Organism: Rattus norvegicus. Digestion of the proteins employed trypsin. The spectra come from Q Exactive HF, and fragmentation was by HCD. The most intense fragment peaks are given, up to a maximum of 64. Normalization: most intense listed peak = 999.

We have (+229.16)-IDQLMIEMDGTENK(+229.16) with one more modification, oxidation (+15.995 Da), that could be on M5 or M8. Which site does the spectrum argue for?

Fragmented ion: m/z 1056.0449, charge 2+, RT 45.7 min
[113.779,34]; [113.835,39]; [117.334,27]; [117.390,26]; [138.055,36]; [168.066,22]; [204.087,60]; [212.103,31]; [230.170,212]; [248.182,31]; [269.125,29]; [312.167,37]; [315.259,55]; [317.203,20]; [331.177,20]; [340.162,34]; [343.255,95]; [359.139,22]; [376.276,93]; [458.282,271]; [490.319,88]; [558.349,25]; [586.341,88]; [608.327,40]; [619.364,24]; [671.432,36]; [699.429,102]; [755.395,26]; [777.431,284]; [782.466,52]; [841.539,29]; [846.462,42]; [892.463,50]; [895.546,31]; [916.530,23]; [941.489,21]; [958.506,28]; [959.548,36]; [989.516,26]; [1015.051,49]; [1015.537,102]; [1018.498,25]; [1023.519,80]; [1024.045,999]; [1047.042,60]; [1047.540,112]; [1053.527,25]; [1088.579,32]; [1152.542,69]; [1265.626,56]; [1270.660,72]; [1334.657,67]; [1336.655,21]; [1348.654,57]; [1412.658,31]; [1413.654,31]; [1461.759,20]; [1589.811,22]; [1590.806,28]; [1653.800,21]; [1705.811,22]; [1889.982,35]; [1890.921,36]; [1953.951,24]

M5 accounts for b5 at 846.462, y8 at 1152.542 and y9 at 1265.626, which M8 cannot do. The site is M5, that is, (+229.16)-IDQLM(+15.99)IEMDGTENK(+229.16).

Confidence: 0.99
Assigned peaks: cleaved tag 230.170, a1 315.259, b1 343.255, y1 376.276, b2 458.282, y2 490.319, a3 558.349, b3 586.341, y3 619.364, a4 671.432, b4 699.429, y5 777.431, b5-64 782.466, b5 846.462, y6 892.463, b6-64 895.546, b6 959.548, parent-64^2 1024.045, parent-18^2 1047.042, parent-17^2 1047.540, b7 1088.579, y8 1152.542, y9 1265.626, b9-64 1270.660, b9 1334.657, y10-64 1348.654, y10 1412.658, y10 13C 1413.654, y12-64 1589.811, y12-64 13C 1590.806, y12 1653.800